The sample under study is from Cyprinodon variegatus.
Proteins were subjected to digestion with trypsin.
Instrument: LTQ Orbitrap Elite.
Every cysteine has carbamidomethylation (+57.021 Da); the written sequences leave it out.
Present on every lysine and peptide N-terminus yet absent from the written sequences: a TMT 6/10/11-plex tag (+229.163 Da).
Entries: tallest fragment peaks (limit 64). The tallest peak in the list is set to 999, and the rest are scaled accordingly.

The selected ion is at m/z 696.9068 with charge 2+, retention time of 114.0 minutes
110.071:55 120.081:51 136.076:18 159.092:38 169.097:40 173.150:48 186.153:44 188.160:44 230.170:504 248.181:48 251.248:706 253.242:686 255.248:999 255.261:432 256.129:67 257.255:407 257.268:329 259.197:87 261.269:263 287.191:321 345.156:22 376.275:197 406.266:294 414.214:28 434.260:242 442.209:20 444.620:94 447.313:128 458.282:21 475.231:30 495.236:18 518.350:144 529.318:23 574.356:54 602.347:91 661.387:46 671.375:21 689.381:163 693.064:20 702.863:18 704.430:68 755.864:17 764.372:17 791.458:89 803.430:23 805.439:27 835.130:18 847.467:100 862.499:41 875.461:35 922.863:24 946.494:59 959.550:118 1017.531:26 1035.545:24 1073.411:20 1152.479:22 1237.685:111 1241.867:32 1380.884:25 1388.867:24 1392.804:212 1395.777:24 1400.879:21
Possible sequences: {"GFPASWAAK": 0.99}
PTMs: only the fixed ones
Formula: C61[13C]8H103N13[15N]2O15
Calculated mass: 1391.7967 Da
Precursor error: +1.7 ppm
Bonds covered: 8 of 8
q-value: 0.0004
Source protein: aldose reductase (A0A3Q2FHM3)
Protein positions: 298-306
Fragment assignments:
230.170  whole tag
287.191  b1
406.266  a2
434.260  b2
1392.804  prec
376.275  y1
689.381  b5
518.350  y3
447.313  y2
959.550  y7
847.467  a6
602.347  b4
791.458  y5
259.197  a1
704.430  y4
256.129  int PAS
946.494  b7
574.356  a4
120.081  F immonium
661.387  a5
862.499  y6
159.092  W immonium
875.461  b6
1017.531  b8
345.156  int ASW
671.375  b5-H2O
442.209  int PASW